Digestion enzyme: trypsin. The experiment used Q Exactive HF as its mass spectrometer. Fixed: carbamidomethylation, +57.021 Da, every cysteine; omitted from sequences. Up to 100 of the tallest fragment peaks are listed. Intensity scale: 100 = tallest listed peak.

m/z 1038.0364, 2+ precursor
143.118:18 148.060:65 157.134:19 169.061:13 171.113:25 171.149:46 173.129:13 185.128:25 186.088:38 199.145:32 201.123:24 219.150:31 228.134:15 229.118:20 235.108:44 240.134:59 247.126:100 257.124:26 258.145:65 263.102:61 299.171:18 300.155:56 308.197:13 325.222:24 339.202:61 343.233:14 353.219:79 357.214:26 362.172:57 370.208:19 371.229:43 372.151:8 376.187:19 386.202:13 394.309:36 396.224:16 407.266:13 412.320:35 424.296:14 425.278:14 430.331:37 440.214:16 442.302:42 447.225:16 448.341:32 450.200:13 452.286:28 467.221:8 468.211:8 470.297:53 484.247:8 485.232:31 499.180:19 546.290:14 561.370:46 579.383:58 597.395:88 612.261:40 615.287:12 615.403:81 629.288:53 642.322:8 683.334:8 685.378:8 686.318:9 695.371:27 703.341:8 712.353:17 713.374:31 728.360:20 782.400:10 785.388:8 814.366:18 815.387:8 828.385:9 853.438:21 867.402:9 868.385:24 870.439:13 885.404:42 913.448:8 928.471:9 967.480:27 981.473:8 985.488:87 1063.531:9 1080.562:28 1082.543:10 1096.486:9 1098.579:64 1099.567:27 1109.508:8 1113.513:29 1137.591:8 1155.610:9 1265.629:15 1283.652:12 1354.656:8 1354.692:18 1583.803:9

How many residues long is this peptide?
The peptide has 21 residues.

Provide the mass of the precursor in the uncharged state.
It is 2074.058 Da, since (m/z − 1.00728) × 2 gives that value.

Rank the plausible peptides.
GLSLVGGESANIGQALDFVVE
Confidence in the match: near certain, 99%

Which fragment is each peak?
148.06 → y1
247.13 → y2
171.11 → b2
258.15 → b3
371.23 → b4
470.30 → b5
713.37 → b8
985.49 → b11
1098.58 → b12
1155.61 → b13
1283.65 → b14
1354.69 → b15
229.12 → y2-H2O
240.13 → b3-H2O
353.22 → b4-H2O
452.29 → b5-H2O
695.37 → b8-H2O
782.40 → b9-H2O
853.44 → b10-H2O
967.48 → b11-H2O
1080.56 → b12-H2O
1137.59 → b13-H2O
1265.63 → b14-H2O
143.12 → a2
343.23 → a4
442.30 → a5
257.12 → internal GQA
299.17 → internal ANI
300.16 → internal ALD
357.21 → internal SLVG
362.17 → internal DFV
370.21 → internal IGQA
376.19 → internal LDF
386.20 → internal SANI
447.23 → internal ALDF

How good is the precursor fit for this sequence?
A theoretical m/z of 1038.0364 puts the error at 0.0 ppm.